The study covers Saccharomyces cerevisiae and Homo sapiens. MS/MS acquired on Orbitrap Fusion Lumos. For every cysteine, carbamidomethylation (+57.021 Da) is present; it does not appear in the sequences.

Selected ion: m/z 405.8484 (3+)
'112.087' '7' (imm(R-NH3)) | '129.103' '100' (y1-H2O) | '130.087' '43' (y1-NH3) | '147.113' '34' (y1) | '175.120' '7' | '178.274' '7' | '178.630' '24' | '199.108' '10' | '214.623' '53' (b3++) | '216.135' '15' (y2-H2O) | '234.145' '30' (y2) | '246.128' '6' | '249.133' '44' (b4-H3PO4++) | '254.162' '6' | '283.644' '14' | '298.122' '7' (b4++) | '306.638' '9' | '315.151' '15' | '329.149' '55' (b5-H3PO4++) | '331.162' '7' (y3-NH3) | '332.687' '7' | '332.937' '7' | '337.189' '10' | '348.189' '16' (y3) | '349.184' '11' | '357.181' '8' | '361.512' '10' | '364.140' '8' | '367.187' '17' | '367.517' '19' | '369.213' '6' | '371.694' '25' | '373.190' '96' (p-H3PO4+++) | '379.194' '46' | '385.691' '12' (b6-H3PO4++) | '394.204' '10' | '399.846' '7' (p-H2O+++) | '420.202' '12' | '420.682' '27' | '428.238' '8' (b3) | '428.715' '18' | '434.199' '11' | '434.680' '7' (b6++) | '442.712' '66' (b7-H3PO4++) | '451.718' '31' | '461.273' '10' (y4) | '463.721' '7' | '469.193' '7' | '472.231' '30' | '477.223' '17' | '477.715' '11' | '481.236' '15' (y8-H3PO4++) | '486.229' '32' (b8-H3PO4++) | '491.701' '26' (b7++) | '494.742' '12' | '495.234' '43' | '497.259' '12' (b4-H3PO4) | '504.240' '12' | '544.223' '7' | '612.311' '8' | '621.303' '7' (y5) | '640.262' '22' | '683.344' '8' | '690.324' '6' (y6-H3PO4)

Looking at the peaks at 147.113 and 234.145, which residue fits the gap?
The difference is 87.032, which corresponds to serine (S), residue mass 87.032.

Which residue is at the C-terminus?
The residue is lysine (K).

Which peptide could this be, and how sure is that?
RRDS(ph)CLNSK (high)

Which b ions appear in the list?
b3, b4, b6 and b7.

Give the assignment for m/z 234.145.
The m/z 234.145 peak is y2, meaning the last 2 residues (SK), charge 1+.

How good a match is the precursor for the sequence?
Calculation gives m/z 405.8482, hence an error of +0.5 ppm.

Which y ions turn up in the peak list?
y1, y2, y3, y4 and y5.